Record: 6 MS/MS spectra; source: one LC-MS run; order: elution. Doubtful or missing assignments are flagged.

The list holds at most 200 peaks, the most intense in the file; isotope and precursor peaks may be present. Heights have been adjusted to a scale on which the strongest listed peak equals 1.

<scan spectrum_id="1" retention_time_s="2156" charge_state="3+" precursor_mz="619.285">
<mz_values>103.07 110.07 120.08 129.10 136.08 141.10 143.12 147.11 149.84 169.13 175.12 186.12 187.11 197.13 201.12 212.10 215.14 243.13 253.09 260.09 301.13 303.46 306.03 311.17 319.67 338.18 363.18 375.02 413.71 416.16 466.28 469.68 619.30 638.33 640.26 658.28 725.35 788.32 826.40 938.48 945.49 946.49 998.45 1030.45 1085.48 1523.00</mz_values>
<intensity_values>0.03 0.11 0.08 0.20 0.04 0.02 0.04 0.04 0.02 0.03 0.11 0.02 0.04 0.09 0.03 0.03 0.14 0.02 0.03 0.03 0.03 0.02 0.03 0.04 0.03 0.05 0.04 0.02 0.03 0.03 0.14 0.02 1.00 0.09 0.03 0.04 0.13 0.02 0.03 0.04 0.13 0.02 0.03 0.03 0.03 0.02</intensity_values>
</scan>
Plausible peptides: {"[+42.0106]-SLYHDISGDTSGDYRK": "85%"}
Formula: C79H118N22O30; Calculated mass: 1854.8384 Da; Bonds covered: 9 of 15; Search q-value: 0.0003; Precursor neutral mass: 1854.833 Da
Annotation: 110.07 -> imm. H | 129.10 -> y1-H2O | 136.08 -> imm. Y | 147.11 -> y1 | 201.12 -> internal IS | 215.14 -> a2 | 243.13 -> b2 | 253.09 -> internal HD | 260.09 -> internal SGD | 301.13 -> internal YH | 319.67 -> y5++ | 363.18 -> y6++ | 413.71 -> y7++ | 416.16 -> internal YHD | 466.28 -> y3 | 638.33 -> y5 | 640.26 -> b5-H2O | 658.28 -> b5 | 725.35 -> y6 | 826.40 -> y7 | 998.45 -> y9 | 1030.45 -> b9 | 1085.48 -> y10

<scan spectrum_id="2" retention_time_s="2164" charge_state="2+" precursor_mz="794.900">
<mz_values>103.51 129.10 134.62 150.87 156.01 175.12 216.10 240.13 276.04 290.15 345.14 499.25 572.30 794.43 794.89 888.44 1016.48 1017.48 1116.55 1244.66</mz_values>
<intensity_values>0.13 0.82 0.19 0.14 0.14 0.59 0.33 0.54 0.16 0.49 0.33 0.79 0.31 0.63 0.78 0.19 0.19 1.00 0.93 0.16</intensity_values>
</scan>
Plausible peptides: {"TNEKVELQELN[+0.9840]DR": "98%"}
Formula: C65H109N19O27; Calculated mass: 1587.7740 Da; Bonds covered: 7 of 12; Precursor neutral mass: 1587.785 Da
Annotation: 175.12 -> y1 | 216.10 -> b2 | 290.15 -> y2 | 345.14 -> b3 | 572.30 -> b5 | 794.89 -> parent++ | 888.44 -> y7 | 1017.48 -> y8 | 1116.55 -> y9 | 1244.66 -> y10

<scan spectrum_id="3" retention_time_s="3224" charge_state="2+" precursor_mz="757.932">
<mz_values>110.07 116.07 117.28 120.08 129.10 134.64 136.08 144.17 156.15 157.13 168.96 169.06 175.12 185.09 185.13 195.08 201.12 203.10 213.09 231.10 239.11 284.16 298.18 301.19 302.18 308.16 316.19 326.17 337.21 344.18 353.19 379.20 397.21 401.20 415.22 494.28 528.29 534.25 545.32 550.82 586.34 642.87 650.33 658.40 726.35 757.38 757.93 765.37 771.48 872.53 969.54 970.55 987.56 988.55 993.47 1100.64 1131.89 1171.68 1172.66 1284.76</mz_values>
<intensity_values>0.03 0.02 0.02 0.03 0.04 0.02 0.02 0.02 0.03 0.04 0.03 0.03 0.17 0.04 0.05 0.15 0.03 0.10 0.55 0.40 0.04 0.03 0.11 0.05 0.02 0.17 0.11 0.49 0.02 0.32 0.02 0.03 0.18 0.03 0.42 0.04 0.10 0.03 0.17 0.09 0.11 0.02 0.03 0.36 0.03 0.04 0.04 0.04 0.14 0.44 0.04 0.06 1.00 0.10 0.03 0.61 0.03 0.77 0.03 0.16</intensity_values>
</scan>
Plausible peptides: {"[+42.0106]-TSIAIDTIINQKR": "80%"}
Precursor neutral mass: 1513.849 Da
Annotation: 116.07 -> a1 | 157.13 -> internal IA-CO | 175.12 -> y1 | 185.13 -> internal IA | 201.12 -> internal SI | 203.10 -> a2 | 213.09 -> b2-H2O | 231.10 -> b2 | 316.19 -> a3 | 326.17 -> b3-H2O | 344.18 -> b3 | 397.21 -> b4-H2O | 401.20 -> internal AIDT | 415.22 -> b4 | 494.28 -> y8++ | 528.29 -> b5 | 545.32 -> y4 | 550.82 -> y9++ | 586.34 -> y10++ | 642.87 -> y11++ | 658.40 -> y5 | 757.93 -> parent++ | 771.48 -> y6 | 872.53 -> y7 | 969.54 -> y8-H2O | 970.55 -> b9 | 987.56 -> y8 | 1100.64 -> y9 | 1171.68 -> y10 | 1284.76 -> y11

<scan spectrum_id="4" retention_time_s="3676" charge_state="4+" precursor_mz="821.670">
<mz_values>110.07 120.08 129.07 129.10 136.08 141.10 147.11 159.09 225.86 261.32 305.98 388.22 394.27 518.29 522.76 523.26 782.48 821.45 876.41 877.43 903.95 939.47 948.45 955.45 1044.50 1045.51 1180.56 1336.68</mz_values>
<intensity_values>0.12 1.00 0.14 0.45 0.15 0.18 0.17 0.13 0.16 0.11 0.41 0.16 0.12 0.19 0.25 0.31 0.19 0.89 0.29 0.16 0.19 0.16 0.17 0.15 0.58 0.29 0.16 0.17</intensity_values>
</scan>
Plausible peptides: {"TYGFHFTTPALVVEKDAVFIPAGWDNEKK as its M+3 isotope": "60%"}
Precursor neutral mass: 3282.651 Da (M+3 peak)
Annotation: 110.07 -> imm. H | 120.08 -> imm. F | 129.07 -> internal AG | 129.10 -> y1-H2O | 136.08 -> imm. Y | 147.11 -> y1 | 159.09 -> imm. W | 518.29 -> y4 | 522.76 -> y9++ | 523.26 -> y9++ isotope | 876.41 -> y7 | 903.95 -> b16++ | 939.47 -> b17++ | 1044.50 -> y9 | 1045.51 -> y9 isotope

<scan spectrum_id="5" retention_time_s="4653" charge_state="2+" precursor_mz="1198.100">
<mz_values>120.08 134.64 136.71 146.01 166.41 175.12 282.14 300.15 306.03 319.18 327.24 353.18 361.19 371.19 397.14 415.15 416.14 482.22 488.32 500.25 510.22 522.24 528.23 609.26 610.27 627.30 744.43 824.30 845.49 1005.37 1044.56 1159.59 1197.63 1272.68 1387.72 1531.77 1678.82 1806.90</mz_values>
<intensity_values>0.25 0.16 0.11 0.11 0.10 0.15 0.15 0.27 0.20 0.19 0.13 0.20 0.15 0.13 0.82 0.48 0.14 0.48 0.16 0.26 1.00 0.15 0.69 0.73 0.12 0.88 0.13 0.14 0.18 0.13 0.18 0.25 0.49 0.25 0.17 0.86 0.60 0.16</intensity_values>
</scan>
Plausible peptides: {"EVAAFAQFGSDLD[+57.0215]AATQQLLSR": "40%"}
Precursor neutral mass: 2394.185 Da
Annotation: 120.08 -> imm. F | 175.12 -> y1 | 282.14 -> b3-H2O | 300.15 -> b3 | 353.18 -> b4-H2O | 361.19 -> internal AAFA | 371.19 -> b4 | 488.32 -> y4 | 500.25 -> b5-H2O | 744.43 -> y6 | 845.49 -> y7 | 1159.59 -> y10 | 1272.68 -> y11 | 1387.72 -> y12 | 1531.77 -> y14 | 1678.82 -> y15 | 1806.90 -> y16

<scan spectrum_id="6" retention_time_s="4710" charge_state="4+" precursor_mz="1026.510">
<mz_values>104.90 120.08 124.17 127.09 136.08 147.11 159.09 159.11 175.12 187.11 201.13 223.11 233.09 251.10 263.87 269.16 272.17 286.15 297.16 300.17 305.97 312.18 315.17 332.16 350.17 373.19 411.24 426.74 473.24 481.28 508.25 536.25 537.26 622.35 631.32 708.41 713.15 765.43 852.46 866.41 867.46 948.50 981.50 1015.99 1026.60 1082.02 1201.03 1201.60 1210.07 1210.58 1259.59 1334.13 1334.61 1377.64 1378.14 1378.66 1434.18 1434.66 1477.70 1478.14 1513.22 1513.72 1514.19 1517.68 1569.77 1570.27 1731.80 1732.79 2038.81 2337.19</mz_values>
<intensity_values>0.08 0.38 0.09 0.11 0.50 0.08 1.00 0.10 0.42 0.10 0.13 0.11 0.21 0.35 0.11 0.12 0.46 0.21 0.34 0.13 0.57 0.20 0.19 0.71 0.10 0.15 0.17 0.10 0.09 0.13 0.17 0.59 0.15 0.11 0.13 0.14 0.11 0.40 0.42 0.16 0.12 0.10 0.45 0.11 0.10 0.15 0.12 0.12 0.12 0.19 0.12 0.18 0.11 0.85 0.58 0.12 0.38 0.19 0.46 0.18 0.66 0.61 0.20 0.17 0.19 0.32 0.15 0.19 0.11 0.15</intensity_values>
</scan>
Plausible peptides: {"YSVWVGGSILASLSTFQQM[+15.9949]WISKQEYDESGPSIVHR as its M+1 isotope": "80%"}
Precursor neutral mass: 4102.011 Da (M+1 peak)
Annotation: 120.08 -> imm. F | 136.08 -> imm. Y | 159.09 -> imm. W | 159.11 -> internal SV-CO | 175.12 -> y1 | 187.11 -> internal SV | 223.11 -> a2 | 233.09 -> b2-H2O | 251.10 -> b2 | 272.17 -> internal WI-CO | 286.15 -> internal VW | 300.17 -> internal WI | 312.18 -> y2 | 315.17 -> internal GGSI | 332.16 -> b3-H2O | 350.17 -> b3 | 373.19 -> internal SVW | 411.24 -> y3 | 426.74 -> y8++ | 508.25 -> a4 | 536.25 -> b4 | 708.41 -> y6 | 765.43 -> y7 | 852.46 -> y8 | 866.41 -> y15++ | 981.50 -> y9 | 1015.99 -> y17++ | 1259.59 -> y11 | 1731.80 -> y15 | 1732.79 -> y15 isotope

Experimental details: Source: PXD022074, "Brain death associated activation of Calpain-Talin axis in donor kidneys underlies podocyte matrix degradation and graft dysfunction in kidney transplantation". Source species: Homo sapiens. Digested with trypsin. MS/MS acquired on Q Exactive HF.